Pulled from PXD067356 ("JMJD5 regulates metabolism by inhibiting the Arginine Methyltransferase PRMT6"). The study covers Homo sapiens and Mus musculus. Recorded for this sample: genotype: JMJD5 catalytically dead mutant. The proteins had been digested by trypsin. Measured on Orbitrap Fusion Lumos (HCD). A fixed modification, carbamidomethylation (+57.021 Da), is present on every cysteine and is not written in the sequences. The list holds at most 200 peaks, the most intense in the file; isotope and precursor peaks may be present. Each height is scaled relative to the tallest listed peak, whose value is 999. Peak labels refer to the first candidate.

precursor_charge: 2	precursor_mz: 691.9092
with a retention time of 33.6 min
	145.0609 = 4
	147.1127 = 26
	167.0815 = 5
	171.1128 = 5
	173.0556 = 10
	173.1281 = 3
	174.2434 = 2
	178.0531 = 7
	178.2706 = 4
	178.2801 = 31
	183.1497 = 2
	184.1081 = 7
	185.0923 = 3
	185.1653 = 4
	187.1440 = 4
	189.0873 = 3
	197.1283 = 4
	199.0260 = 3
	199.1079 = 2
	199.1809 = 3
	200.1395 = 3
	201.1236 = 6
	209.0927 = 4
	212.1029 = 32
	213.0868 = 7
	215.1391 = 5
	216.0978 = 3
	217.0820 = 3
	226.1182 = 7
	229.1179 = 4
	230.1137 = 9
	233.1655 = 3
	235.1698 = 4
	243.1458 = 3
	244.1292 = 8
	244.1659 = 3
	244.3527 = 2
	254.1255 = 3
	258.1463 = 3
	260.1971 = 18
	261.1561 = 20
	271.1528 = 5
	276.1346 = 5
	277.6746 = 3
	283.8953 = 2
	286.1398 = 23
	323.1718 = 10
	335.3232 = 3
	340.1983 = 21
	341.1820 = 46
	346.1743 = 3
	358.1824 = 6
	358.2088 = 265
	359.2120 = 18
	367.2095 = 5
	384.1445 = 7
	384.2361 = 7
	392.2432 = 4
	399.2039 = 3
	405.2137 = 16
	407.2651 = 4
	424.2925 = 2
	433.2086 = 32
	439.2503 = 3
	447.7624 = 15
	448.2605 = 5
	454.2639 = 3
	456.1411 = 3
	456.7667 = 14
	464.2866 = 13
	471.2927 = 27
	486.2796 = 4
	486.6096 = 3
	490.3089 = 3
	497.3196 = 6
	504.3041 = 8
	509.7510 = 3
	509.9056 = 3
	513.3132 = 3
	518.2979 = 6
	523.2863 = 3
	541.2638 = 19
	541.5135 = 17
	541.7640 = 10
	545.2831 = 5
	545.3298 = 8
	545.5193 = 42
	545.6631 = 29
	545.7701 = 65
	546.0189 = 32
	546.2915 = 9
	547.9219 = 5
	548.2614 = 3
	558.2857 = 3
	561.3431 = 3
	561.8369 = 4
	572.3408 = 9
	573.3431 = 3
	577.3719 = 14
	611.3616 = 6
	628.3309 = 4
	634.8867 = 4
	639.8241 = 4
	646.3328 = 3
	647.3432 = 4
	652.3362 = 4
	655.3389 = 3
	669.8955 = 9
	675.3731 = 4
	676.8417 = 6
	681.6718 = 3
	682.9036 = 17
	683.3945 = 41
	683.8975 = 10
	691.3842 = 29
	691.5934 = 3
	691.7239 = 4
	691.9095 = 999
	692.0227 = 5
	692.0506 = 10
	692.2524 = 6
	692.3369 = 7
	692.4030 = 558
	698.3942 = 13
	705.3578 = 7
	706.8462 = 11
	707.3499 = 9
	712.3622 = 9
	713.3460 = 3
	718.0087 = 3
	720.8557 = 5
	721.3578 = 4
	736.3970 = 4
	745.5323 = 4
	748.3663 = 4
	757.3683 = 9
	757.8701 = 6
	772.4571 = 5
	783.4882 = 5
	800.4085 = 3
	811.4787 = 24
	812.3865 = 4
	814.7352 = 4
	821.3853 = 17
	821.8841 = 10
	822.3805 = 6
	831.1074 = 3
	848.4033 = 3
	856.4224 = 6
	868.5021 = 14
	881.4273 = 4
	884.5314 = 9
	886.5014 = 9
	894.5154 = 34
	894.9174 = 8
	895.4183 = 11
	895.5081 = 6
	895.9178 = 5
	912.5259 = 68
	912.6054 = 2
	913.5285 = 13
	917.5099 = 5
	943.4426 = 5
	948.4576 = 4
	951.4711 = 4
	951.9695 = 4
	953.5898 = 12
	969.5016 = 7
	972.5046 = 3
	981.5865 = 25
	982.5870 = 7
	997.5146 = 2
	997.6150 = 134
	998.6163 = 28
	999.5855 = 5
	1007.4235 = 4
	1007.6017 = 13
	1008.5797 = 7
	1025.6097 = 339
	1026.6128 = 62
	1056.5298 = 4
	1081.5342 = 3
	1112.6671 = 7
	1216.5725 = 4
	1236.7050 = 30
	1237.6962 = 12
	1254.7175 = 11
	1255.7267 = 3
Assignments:
147.1127 y_1 +K
261.1561 y_2 +N
358.2088 y_3 +P
471.2927 y_4 +L
572.3408 y_5 +T
772.4571 y_7 +SL
886.5014 y_8 +N
999.5855 y_9 +L
1112.6671 y_10 +I
634.8867 y_11^2+ +R
271.1528 b_2 +NR
384.2361 b_3 +I
497.3196 b_4 +L
611.3616 b_5 +N
698.3942 b_6 +S
811.4787 b_7 +L
912.5259 b_8 +T
456.7667 b_8^2+
1025.6097 b_9 +L
513.3132 b_9^2+
561.8369 b_10^2+ +P
1236.7050 b_11 +N
243.1458 y_2-18
244.1292 y_2-17
340.1983 y_3-18
341.1820 y_3-17
454.2639 y_4-17
254.1255 b_2-17
367.2095 b_3-17
894.5154 b_8-18
447.7624 b_8-18^2+
1007.6017 b_9-18
1008.5797 b_9-17
504.3041 b_9-18^2+
783.4882 a_7
884.5314 a_8
997.6150 a_9
682.9036 precursor-18^2+
683.3945 precursor-17^2+
691.9095 precursor^2+
173.1281 int SL-28
184.1081 int PN-28
187.1440 int LT-28
197.1283 int LT-18
201.1236 int SL
212.1029 int PN
215.1391 int LT
359.2120 y_3 13C
448.2605 b_8-18^2+ 13C
573.3431 y_5 13C
683.8975 precursor-17^2+ 13C
913.5285 b_8 13C
998.6163 a_9 13C
1026.6128 b_9 13C
Putative peptide: NRILNSLTLPNK
Reliability: high
Mass error: -0.2 ppm
Bonds covered: 11 of 11
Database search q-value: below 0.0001
Organism: Homo sapiens
Measured neutral mass: 1381.804 Da
Order not fixed by the main ion series: none